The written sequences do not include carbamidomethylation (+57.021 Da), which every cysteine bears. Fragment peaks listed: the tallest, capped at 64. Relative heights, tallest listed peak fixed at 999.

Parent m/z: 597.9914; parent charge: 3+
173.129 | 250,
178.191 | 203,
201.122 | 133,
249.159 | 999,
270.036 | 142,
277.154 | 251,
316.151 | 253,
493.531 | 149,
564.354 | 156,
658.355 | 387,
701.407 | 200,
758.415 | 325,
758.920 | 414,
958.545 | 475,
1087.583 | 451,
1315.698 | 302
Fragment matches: internal TV-CO 173.13, internal TV 201.12, a2 249.16, b2 277.15, internal TVD 316.15, y4 564.35, y11^2 658.36, y5 701.41, y13^2 758.42, y13^2+i 758.92, y8 958.55, y9 1087.58, y11 1315.70
Top candidate: LYTVDLESGLHYLLR
Certainty: fairly high, 90%
Formula: C83H130N20O24 | Cleavages seen: 6 of 14 | Order not shown by the fragments: L1-Y2, T3-V4, D5-L6, S8-L10, Y12-R15

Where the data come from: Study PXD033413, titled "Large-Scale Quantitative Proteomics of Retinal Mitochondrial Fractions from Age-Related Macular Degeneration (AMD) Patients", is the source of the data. Sample organism: Homo sapiens. Sample details: material: retinal pigment epithelium, organelle-enriched fraction; clinical group: early AMD (Minnesota Grading System stage 2). Enzyme: trypsin. Spectra from Orbitrap Fusion Lumos.